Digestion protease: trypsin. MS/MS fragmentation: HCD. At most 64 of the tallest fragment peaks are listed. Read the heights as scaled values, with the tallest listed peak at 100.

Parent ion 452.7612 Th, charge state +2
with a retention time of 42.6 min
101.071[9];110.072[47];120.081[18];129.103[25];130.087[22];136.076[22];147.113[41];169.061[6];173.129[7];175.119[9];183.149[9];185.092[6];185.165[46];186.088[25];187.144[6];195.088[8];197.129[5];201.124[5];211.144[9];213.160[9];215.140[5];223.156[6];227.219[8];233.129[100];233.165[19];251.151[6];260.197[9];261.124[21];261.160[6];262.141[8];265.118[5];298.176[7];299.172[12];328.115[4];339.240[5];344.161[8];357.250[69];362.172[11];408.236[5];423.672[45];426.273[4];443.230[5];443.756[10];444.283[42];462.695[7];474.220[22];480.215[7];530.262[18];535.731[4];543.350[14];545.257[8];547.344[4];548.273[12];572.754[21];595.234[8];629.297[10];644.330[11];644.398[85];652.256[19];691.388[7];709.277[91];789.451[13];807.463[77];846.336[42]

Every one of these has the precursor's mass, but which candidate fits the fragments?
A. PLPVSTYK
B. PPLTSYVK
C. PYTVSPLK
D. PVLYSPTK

It's C: PYTVSPLK.

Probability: 99%
Identified fragments:
y1-H2O	129.103
y1-NH3	130.087
imm. Y	136.076
y1	147.113
internal TV-CO	173.129
internal PL-CO	183.149
internal SP	185.092
internal TV	201.124
internal PL	211.144
a2	233.129
y2	260.197
b2	261.124
internal YT	265.118
internal SPL	298.176
y3-H2O	339.240
b3-H2O	344.161
y3	357.250
b3	362.172
y4-H2O	426.273
b4-H2O	443.230
precursor-H2O++	443.756
y4	444.283
b5-H2O	530.262
y5	543.350
b5	548.273
y6	644.398
y7-H2O	789.451
y7	807.463